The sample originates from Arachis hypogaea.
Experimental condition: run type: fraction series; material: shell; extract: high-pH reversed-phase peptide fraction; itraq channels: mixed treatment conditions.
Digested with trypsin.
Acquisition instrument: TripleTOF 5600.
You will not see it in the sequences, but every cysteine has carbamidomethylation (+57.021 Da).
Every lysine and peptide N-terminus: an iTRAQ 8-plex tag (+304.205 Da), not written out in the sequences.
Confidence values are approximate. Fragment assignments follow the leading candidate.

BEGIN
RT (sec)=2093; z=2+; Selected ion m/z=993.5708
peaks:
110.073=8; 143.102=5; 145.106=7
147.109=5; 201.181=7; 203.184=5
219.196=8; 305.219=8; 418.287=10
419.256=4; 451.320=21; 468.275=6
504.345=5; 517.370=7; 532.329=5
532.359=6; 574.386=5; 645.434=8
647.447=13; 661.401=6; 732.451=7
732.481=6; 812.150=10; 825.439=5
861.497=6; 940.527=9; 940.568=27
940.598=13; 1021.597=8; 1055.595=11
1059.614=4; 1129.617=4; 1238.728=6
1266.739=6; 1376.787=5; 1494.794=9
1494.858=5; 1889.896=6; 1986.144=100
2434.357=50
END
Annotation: y1 +K (451.320) | y3 +PV (647.447) | b2 +LV (517.370) | b3 +G (574.386) | b5 +SA (732.451) | b7-H2O (940.527)
Proposed peptide: LVGSAPEFSFPVK
Assignment confidence: 90%
Chemical formula: C80[13C]14H148N20[15N]2O24
Calculated mass: 1985.1447 Da
Precursor mass error: -8.9 ppm
Cleavages seen: 5 of 12
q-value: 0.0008
Residues whose order the peaks leave open: L1-V2, S4-A5, P6-F10, P11-V12